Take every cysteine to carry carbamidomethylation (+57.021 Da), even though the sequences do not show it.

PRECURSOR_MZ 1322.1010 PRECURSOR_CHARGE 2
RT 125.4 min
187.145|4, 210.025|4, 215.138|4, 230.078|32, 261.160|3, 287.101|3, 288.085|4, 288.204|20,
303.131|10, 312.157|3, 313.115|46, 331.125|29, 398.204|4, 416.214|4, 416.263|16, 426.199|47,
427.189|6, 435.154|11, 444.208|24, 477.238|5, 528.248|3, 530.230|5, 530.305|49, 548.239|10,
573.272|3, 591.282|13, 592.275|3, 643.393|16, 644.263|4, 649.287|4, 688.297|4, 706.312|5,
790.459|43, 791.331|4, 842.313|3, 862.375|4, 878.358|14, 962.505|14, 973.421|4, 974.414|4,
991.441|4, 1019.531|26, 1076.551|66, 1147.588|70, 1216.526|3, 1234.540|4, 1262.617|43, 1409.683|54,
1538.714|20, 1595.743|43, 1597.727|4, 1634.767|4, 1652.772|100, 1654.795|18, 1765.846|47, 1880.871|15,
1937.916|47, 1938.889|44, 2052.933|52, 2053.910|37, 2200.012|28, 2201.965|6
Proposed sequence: NDTLFDGDLGGEFDAGGGDFINQIR [99%]
PTMs: none | Formula: C114H167N31O42 | Monoisotopic mass: 2642.1885 Da | Precursor mass error: -0.4 ppm | Matched intensity: 87% | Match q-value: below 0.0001 | Observed mass: 2642.187 Da | Residues the ladder does not order: N1-D2, G18-D19, I24-R25
Fragment matches:
187.145,internal TL-CO
215.138,internal TL
230.078,b2
261.160,internal LF
287.101,internal GGGD
288.085,internal DGD
288.204,y2
303.131,a3
313.115,b3-H2O
331.125,b3
416.214,a4
416.263,y3
426.199,b4-H2O
427.189,b4-NH3
435.154,internal FDGD
444.208,b4
477.238,internal DTLF
530.305,y4
573.272,b5-H2O
591.282,b5
643.393,y5
688.297,b6-H2O
706.312,b6
790.459,y6
878.358,b8
962.505,y8
973.421,b9-H2O
974.414,b9-NH3
991.441,b9
1019.531,y9
1076.551,y10
1147.588,y11
1216.526,b12-H2O
1234.540,b12
1262.617,y12
1409.683,y13
1538.714,y14
1595.743,y15
1634.767,y16-H2O
1652.772,y16
1765.846,y17
1880.871,y18
1937.916,y19
2052.933,y20
2200.012,y21

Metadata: Proteolysis was carried out with trypsin. For these measurements the instrument was Q Exactive.